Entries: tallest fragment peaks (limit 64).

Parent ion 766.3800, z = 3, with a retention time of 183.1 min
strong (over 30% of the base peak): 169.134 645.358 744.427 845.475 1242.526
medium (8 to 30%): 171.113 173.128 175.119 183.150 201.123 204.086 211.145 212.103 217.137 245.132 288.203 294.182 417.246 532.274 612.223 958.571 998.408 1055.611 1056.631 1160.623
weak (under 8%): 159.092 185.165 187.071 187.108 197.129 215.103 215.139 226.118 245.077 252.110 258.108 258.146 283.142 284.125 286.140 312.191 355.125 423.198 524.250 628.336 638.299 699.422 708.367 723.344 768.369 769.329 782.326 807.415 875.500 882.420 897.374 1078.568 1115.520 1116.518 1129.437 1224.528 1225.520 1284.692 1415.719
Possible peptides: {"LMTDGLHNMGGDPITVIDEIR": 0.99}
Calculated mass: 2296.1192 Da
Precursor error: -0.4 ppm
Explained intensity: 70%
Protein: Complement factor B (CFB, P00751)
Location: 386-406
Neutral mass: 2296.118 Da
Order not shown by the fragments: L1-M2, T3-H7, G10-D12
Ion assignments: 171.11 int GL, 173.13 int TV-CO, 175.12 y1, 183.15 int PI-CO, 197.13 int IT-H2O, 201.12 int TV, 211.15 int PI, 215.14 int IT, 217.14 a2, 245.08 int DE, 245.13 b2, 252.11 int HN, 286.14 int DGL, 288.20 y2, 294.18 int PIT-H2O, 312.19 int PIT, 417.25 y3, 423.20 int DGLH, 532.27 y4, 628.34 y5-NH3, 645.36 y5, 708.37 y13^2+, 744.43 y6, 768.37 b7, 845.48 y7, 882.42 b8, 958.57 y8, 1055.61 y9, 1224.53 b12-H2O, 1242.53 b12, 1284.69 y12, 1415.72 y13

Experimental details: This one is from Homo sapiens. Conditions of this sample: material: colon mucosa biopsy (sigmoid); clinical group: ulcerative colitis (non-inflamed tissue); method: nanoLC C18, Q Exactive Plus, positive DDA, label-free. Fragmentation by HCD.